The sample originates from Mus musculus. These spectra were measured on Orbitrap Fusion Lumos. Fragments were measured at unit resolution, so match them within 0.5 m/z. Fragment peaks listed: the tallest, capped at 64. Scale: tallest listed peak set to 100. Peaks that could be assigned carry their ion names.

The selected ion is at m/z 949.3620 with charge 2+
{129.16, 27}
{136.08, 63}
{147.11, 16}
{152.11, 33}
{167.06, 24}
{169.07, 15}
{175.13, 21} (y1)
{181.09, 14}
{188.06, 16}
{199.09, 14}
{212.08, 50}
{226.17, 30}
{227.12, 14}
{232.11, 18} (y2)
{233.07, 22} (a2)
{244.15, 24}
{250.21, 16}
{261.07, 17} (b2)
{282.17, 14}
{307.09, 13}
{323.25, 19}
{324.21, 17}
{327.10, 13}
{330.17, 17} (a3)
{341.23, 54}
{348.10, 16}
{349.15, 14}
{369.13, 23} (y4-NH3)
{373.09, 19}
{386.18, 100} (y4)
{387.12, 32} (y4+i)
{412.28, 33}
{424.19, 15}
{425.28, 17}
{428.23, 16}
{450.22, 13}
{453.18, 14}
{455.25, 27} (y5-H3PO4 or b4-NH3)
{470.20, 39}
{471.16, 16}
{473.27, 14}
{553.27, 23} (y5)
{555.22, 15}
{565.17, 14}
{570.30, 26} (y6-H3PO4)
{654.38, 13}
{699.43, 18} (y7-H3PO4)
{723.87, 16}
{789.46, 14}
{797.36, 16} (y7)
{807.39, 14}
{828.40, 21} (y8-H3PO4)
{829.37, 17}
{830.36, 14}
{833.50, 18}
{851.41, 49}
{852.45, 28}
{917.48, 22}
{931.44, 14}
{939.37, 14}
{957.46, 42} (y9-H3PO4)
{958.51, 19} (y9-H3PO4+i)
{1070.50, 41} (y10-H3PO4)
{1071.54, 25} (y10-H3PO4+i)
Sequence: MEPNEELEEEDS(+79.97)PGGR (0.99)
Mass error: +0.5 ppm
Matched intensity: 34%
From protein: UPF0696 protein C11orf68 homolog (Bles03, Q8VD62)
Location: 48-63
Order taken from the database: M1-E2, P3-E9, E10-D11, P13-G14